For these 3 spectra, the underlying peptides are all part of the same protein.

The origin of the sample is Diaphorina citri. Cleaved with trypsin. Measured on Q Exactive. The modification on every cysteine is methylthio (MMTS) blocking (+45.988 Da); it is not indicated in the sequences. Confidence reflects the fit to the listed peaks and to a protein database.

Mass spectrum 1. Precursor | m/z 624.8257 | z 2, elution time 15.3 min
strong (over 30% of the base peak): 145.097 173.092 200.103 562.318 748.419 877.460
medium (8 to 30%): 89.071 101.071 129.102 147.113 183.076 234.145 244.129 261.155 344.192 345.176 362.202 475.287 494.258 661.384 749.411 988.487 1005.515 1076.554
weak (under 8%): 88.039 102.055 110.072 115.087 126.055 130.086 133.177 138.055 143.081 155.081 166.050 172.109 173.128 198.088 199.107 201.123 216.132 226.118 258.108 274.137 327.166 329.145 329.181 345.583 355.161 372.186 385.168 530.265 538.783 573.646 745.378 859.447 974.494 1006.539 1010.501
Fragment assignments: y1 = 147.113, y2 = 234.145, y3 = 362.202, y4 = 475.287, y5 = 562.318, y6 = 661.384, y7 = 748.419, y8 = 877.460, y9 = 1005.515, y10 = 1076.554, y10++ = 538.783, b2 = 173.092, b3 = 244.129, b4 = 372.186, y1-H2O = 129.102, y1-NH3 = 130.086, y3-H2O = 344.192, y3-NH3 = 345.176, y8-H2O = 859.447, y9-NH3 = 988.487, y9-H2O++ = 494.258, y10-NH3++ = 530.265, b2-H2O = 155.081, b3-H2O = 226.118, b4-NH3 = 355.161, a2 = 145.097, a3 = 216.132, internal AA-CO = 115.087, internal AA = 143.081, internal AQ-CO = 172.109, internal SI-CO = 173.128, internal AQ = 200.103, internal SI = 201.123, internal QE = 258.108, internal SVS = 274.137, internal AQE = 329.145, internal SIQ = 329.181, immonium Q = 101.071, immonium E = 102.055
Interpretation: TAAQESVSIQSK
Assignment confidence: 0.99

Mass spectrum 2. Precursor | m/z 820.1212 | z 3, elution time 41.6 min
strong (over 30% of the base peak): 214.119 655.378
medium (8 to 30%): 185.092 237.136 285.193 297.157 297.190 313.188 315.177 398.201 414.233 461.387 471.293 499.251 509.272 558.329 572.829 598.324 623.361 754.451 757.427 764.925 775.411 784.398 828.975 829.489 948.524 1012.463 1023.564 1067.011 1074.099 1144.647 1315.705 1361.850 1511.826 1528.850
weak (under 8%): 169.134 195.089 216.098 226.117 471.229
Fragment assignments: y5 = 471.293, y6 = 558.329, y7 = 655.378, y8 = 754.451, y10 = 948.524, y12 = 1144.647, y12++ = 572.829, y13++ = 623.361, y16 = 1528.850, y16++ = 764.925, y17++ = 828.975, b3 = 214.119, b4 = 313.188, b5 = 414.233, y3-H2O = 285.193, y16-NH3 = 1511.826, b7-H2O = 598.324, b8-H2O = 784.398, b16-H2O++ = 775.411, internal PS = 185.092, internal GH = 195.089, internal PAG = 226.117, internal HV = 237.136, internal PSPAGV = 509.272
Interpretation: GGVVTTTWKPSVTPVGHVPSPAGVK
Assignment confidence: 0.99

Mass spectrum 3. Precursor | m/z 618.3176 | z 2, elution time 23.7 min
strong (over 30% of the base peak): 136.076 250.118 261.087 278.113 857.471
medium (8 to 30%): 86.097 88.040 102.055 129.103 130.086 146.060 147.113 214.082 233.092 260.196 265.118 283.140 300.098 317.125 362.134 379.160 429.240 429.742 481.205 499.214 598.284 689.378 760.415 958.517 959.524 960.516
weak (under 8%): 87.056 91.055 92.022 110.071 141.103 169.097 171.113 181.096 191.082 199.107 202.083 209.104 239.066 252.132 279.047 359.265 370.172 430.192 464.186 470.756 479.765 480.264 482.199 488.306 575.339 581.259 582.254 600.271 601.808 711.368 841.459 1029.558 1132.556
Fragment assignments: y1 = 147.113, y2 = 260.196, y3 = 359.265, y4 = 488.306, y5 = 575.339, y6 = 689.378, y7 = 760.415, y8 = 857.471, y8++ = 429.240, y9 = 958.517, y9++ = 479.765, b2 = 278.113, b3 = 379.160, y1-H2O = 129.103, y1-NH3 = 130.086, y9-H2O++ = 470.756, b2-NH3 = 261.087, b3-NH3 = 362.134, a1 = 87.056, a2 = 250.118, internal PA-CO = 141.103, internal PA = 169.097, internal TP-CO = 171.113, internal TP-H2O = 181.096, internal TP = 199.107, internal NS = 202.083, internal YT = 265.118, internal PAN = 283.140, internal PANS = 370.172, internal NSEV = 430.192, internal PANSE = 499.214, internal PANSEV = 598.284, immonium L/I = 86.097, immonium E = 102.055, immonium Y = 136.076
Interpretation: NYTPANSEVLK
Assignment confidence: 0.99

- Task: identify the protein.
  PDZ and LIM domain protein Zasp-like (LOC103515161, A0A3Q0J5H7).

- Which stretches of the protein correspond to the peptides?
  GGVVTTTWKPSVTPVGHVPSPAGVK (13-37), NYTPANSEVLK (125-135), TAAQESVSIQSK (627-638).

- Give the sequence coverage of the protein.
  Coverage by residue: 48 of 1052 (5%).